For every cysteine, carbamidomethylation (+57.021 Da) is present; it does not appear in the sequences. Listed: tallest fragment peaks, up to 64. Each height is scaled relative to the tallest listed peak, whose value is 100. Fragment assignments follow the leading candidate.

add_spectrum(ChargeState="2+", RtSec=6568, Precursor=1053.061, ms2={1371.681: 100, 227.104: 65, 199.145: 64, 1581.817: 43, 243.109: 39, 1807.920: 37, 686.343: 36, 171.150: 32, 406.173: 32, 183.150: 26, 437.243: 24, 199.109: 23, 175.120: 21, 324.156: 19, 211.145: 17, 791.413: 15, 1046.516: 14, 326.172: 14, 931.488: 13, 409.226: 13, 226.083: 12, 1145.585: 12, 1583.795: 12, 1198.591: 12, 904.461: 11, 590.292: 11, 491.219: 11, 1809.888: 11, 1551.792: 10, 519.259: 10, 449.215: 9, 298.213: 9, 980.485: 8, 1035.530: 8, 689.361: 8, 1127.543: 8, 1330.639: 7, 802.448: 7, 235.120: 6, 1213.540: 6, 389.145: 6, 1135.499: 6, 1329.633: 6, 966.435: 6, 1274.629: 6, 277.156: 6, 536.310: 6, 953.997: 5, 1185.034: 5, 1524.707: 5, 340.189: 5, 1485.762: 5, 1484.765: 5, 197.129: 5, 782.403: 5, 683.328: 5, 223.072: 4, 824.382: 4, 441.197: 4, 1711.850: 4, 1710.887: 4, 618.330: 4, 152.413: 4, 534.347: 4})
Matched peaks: 175.120 = y1+ +R, 491.219 = y4+ +SND, 590.292 = y5+ +V, 689.361 = y6+ +V, 802.448 = y7+ +L, 931.488 = y8+ +E, 1046.516 = y9+ +D, 1145.585 = y10+ +V, 1274.629 = y11+ +E, 1371.681 = y12+ +P, 686.343 = y12++, 1484.765 = y13+ +L, 1581.817 = y14+ +P, 791.413 = y14++, 1807.920 = y16+ +PE, 904.461 = y16++, 953.997 = y17++ +V, 199.145 = b2+ +VV, 298.213 = b3+ +V, 782.403 = y14-H2O++, 171.150 = a2+, 183.150 = internal PL-CO, 197.129 = internal VP, 199.109 = internal PE-CO, 211.145 = internal PL, 227.104 = internal PE, 324.156 = internal PEP, 326.172 = internal VPE, 340.189 = internal EPL, 437.243 = internal PEPL, 441.197 = internal PEVD, 536.310 = internal PLPEV, 683.328 = internal PEVDEL, 1485.762 = y13+ M+1
Suggested sequence: VVVPEPLPEVDELVVSNDR (prob. 99%)
Modified residues: none; Intensity explained: 71%; Protein match: Alpha-N-acetylglucosaminidase (A0A8R2HRE7); Taxon: Bombyx mori; Neutral mass: 2104.107 Da; Order not fixed by the main ion series: P4-E5, S16-D18

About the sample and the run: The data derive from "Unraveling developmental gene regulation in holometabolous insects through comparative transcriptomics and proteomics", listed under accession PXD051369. organism=Bombyx mori. The sample: material: whole animal; time: pupa, day 3 post-pupation; stage: pupa. Digestion of the proteins employed trypsin. Instrument and fragmentation method: Orbitrap Exploris 480, HCD.